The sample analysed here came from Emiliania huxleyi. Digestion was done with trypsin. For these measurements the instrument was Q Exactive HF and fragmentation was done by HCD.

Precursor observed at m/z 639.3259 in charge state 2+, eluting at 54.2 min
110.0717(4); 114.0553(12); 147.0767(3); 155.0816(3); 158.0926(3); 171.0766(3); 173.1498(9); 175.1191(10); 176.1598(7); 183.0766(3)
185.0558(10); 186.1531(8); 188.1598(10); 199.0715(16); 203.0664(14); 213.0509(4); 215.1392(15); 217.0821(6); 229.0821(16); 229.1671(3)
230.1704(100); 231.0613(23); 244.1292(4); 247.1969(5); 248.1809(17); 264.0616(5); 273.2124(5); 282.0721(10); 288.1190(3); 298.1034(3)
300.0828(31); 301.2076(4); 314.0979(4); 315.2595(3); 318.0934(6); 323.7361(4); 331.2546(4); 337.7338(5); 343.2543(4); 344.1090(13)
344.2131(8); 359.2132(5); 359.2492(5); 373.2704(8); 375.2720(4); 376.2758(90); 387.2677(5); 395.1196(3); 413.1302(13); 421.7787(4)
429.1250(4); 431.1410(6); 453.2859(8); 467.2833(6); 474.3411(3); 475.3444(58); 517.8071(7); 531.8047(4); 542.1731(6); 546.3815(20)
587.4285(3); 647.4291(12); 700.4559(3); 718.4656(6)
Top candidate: (ac)-ADDSEATAVK(tmt)
How sure: confident
Lower-ranked matches: n/a
Molecular formula: C50[13C]4H89N12[15N]O22
Calculated mass: 1276.6350 Da
Error: +1.8 ppm
Bonds covered: 9 of 9
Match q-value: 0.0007
Protein: SKP1-like protein (EMIHUDRAFT_434598, R1ERE6)
Location: 2-11
Precursor neutral mass: 1276.637 Da
Residues the ladder does not order: none
Identified fragments:
- 114.06: b1+
- 229.08: b2+
- 230.17: tag ion
- 244.13: internal-ATA
- 288.12: internal-SEA
- 300.08: internal-DDS-H2O
- 318.09: internal-DDS
- 344.11: b3+
- 359.25: y1-NH3+
- 376.28: y1+
- 413.13: b4-H2O+
- 431.14: b4+
- 475.34: y2+
- 542.17: b5-H2O+
- 546.38: y3+
- 647.43: y4+
- 700.46: y5-H2O+
- 718.47: y5+